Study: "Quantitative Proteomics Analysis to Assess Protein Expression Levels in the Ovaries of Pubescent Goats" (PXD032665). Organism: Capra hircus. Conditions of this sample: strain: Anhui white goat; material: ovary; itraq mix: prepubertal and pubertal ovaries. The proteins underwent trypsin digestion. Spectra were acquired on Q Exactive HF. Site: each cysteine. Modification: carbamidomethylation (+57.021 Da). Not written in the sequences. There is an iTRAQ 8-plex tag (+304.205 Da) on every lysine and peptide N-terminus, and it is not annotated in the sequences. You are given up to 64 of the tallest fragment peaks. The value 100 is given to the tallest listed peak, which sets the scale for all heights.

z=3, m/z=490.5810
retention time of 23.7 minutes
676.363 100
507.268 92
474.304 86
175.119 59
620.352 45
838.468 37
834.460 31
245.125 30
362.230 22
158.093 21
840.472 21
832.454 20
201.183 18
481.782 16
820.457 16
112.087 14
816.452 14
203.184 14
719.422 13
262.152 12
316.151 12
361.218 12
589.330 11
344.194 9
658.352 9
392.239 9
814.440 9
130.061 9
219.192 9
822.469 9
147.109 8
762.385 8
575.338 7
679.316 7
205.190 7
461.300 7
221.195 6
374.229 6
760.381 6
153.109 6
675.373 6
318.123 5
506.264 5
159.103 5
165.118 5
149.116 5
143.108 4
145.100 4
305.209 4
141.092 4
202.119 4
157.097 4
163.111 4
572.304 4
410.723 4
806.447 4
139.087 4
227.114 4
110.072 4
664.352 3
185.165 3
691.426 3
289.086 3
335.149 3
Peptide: GVNTDSGSICR (highly likely)
Modified residues: only the fixed ones
Chemical formula: C51[13C]7H100N19[15N]O22S
Calculated monoisotopic mass: 1468.7247 Da
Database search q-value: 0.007
Annotated peaks:
  175.119 y1 +R
  335.149 y2 +C
  679.316 y6
  362.230 b1 +G
  461.300 b2 +V
  575.338 b3 +N
  158.093 y1-NH3
  318.123 y2-NH3
  112.087 Imm-R-NH3
  305.209 whole tag